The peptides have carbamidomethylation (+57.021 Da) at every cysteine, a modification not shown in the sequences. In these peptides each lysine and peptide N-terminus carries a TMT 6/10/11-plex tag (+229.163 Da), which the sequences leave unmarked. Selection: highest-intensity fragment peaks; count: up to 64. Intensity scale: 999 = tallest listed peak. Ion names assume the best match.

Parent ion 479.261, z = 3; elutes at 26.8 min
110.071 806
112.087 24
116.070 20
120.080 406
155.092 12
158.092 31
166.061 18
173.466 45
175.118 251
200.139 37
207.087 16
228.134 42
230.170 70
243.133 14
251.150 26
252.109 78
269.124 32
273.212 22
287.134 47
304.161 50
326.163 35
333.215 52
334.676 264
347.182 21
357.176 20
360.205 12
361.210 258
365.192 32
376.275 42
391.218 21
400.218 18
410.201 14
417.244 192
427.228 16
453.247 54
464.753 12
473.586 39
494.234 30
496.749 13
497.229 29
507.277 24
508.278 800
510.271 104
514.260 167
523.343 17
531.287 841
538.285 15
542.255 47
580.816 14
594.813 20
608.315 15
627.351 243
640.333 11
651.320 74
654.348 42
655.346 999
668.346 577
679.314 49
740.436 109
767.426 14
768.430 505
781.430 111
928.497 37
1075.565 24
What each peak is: immonium H (110.071); immonium R-NH3 (112.087); immonium F (120.080); y1-NH3 (158.092); y1 (175.118); int(NL-CO) (200.139); int(NL) (228.134); whole tag (230.170); int(LE) (243.133); int(LH) (251.150); int(HN) (252.109); y2-NH3 (287.134); y2 (304.161); y5-NH3++ (326.163); a1 (333.215); y5++ (334.676); int(NLE) (357.176); b1 (361.210); int(LHN) (365.192); y6++ (391.218); y3-NH3 (400.218); y3 (417.244); b5++ (453.247); y7++ (464.753); precursor-NH3+++ (473.586); int(HNLE) (494.234); b2 (508.278); b6++ (510.271); y4-NH3 (514.260); y4 (531.287); y8++ (538.285); a3 (627.351); y5-NH3 (651.320); b3 (655.346); y5 (668.346); a4 (740.436); b4 (768.430); y6 (781.430); y7 (928.497); y8 (1075.565)
Putative IDs:
1. MFFLHNLER (firm, 99%)
Mods: only the fixed ones; Calculated mass: 1434.7645 Da; Intensity explained: 93%; From protein: DNA-directed RNA polymerase subunit (CTHT_0009270, G0S099); Protein positions: 1-9; Species: Chaetomium thermophilum

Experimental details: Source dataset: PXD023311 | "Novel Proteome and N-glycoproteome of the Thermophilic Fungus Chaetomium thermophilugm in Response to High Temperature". The biological source of the sample is Thermochaetoides thermophila. Sample details: strain: CGMCC 3.17990; material: mycelium; medium: CCM medium; time: 3 days growth; temperature: 30, 50 and 55 °C mixed in one TMT set; fraction: 9. Protein cleavage by trypsin. Acquisition details: instrument Q Exactive Plus, fragmentation HCD.